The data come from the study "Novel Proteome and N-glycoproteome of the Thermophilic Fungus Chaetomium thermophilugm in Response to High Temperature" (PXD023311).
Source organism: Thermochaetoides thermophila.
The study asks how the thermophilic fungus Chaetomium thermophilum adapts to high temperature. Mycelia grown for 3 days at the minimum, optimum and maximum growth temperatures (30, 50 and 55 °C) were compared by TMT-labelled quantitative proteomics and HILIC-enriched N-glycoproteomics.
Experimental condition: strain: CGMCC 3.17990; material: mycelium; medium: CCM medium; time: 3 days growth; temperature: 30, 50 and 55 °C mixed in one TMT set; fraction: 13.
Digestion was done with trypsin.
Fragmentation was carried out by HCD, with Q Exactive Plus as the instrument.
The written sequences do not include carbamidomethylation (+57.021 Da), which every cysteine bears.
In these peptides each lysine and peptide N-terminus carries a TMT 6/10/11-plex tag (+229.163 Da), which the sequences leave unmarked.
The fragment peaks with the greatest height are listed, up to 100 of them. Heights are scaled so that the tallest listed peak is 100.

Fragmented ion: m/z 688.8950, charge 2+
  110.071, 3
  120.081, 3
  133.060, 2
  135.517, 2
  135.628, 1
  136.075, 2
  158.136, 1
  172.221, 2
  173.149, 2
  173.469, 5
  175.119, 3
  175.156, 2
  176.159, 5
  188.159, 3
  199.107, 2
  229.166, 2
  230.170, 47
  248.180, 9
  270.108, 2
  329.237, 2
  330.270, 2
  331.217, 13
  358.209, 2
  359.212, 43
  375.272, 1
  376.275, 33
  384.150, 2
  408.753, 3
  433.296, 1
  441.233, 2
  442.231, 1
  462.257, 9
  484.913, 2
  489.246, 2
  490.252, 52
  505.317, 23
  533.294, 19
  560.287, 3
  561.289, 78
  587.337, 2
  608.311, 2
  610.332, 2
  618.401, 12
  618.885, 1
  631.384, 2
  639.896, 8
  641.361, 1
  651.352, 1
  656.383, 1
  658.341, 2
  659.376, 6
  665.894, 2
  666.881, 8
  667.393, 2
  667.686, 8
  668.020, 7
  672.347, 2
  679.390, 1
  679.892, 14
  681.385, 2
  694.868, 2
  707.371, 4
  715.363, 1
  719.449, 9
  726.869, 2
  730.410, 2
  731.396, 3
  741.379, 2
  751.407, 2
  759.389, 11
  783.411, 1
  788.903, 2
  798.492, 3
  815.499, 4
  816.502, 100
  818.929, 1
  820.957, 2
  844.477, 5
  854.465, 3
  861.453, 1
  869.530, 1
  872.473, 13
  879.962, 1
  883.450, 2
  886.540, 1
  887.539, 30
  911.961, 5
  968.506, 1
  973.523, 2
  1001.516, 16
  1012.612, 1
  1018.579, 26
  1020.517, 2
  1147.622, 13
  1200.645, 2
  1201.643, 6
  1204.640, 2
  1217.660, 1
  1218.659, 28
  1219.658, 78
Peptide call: EMAPTIEK (almost certain)
Modified residues: only the fixed ones | Chemical formula: C55[13C]8H107N11[15N]2O18S | Monoisotopic mass: 1375.7787 Da | Matched intensity: 66% | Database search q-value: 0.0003 | Species: Chaetomium thermophilum | Residues whose order the peaks leave open: none
Peak annotations: {"199.107": "PT internal", "230.170": "cleaved tag", "331.217": "a1", "359.212": "b1", "376.275": "y1", "408.753": "y5^2+", "441.233": "PTIE internal", "462.257": "a2", "490.252": "b2", "505.317": "y2", "533.294": "a3", "561.289": "b3", "618.401": "y3", "658.341": "b4", "679.892": "precursor-H2O^2+", "719.449": "y4", "731.396": "a5", "741.379": "b5-H2O", "759.389": "b5", "798.492": "y5-H2O", "816.502": "y5", "844.477": "a6", "854.465": "b6-H2O", "869.530": "y6-H2O", "872.473": "b6", "887.539": "y6", "973.523": "a7", "1001.516": "b7", "1018.579": "y7"}